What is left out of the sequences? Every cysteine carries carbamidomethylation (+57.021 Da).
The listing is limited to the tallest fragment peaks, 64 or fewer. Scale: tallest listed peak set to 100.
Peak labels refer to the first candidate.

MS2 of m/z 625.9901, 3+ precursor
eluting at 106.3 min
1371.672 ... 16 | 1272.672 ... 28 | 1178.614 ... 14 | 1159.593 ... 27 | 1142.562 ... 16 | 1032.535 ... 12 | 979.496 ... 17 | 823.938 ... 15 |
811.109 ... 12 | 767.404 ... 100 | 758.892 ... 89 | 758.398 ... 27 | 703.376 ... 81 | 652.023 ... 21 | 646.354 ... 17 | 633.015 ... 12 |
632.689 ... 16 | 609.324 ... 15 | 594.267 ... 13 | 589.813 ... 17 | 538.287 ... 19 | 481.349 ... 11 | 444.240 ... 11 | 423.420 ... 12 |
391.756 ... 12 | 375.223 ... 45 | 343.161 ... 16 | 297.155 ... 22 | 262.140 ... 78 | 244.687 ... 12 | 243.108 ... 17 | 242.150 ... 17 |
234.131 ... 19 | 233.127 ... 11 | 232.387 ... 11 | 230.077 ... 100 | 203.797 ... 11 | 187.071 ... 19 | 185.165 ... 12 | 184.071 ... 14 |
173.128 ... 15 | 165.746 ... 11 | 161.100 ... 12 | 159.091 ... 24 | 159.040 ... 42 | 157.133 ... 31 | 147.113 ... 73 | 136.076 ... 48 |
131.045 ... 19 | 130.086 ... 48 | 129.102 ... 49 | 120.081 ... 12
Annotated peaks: 147.113 y1; 262.140 y2; 375.223 y3; 538.287 y4; 609.324 y5; 1178.614 y10; 589.813 y10++; 646.354 y11++; 703.376 y12++; 767.404 y13++; 823.938 y14++; 159.040 b1; 230.077 b2; 343.161 b3; 129.102 y1-H2O; 130.086 y1-NH3; 758.398 y13-H2O++; 758.892 y13-NH3++; 131.045 a1; 242.150 int(LQ); 243.108 int(QN); 136.076 Y immonium
Call: (+43.01)-DALQNLNDRLAAYIDK
Probability correct: 90%
Modifications: carbamylation on the N-terminus; Calculated mass: 1874.9486 Da; Explained intensity: 67%; Bonds covered: 11 of 15; Organism: Trichoplusia ni; Observed mass: 1874.948 Da

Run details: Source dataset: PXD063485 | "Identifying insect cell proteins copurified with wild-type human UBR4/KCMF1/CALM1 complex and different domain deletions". Source species: Trichoplusia ni. The protein sample was treated with trypsin for digestion. Setup: Orbitrap Exploris 480, HCD.